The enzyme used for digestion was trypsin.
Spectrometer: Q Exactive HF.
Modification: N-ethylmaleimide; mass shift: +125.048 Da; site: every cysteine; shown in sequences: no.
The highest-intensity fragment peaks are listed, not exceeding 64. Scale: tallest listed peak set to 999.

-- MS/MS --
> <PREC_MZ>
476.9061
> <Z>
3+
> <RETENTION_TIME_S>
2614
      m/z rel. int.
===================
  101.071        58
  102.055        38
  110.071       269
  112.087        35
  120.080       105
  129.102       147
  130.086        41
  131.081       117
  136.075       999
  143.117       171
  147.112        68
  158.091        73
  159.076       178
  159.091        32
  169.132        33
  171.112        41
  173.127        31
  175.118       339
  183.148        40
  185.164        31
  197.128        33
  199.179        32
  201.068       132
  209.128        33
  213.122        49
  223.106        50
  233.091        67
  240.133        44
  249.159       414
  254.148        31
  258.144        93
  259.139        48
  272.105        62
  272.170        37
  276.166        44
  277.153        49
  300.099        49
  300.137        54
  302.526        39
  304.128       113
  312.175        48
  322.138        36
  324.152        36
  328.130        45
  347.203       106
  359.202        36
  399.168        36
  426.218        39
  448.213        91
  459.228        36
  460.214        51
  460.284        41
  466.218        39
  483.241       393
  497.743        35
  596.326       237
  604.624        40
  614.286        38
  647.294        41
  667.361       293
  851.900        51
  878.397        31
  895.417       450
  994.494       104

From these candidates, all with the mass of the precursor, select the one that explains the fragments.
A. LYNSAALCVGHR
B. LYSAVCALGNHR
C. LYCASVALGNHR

Answer: B
b and y ions matched: 3 for A, 11 for B and 7 for C.

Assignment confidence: very high, 99%
Interpreted peaks: y1 175.118, y2 312.175, y3 426.218, y4 483.241, y5 596.326, y6 667.361, y7 895.417, y7 2+ 448.213, y8 994.494, y8 2+ 497.743, b2 277.153, y1-NH3 158.091, y4-NH3 466.218, y7-NH3 878.397, b2-H2O 259.139, a2 249.159, internal SA-CO 131.081, internal AV-CO 143.117, internal SA 159.076, internal AV 171.112, internal SAV-H2O 240.133, internal SAV 258.144, internal CA-CO 272.105, internal CA 300.099, internal VC-CO 300.137, internal YSA-H2O 304.128, internal YSA 322.138, internal VC 328.130, internal AVC 399.168, immonium H 110.071, immonium R-NH3 112.087, immonium Y 136.075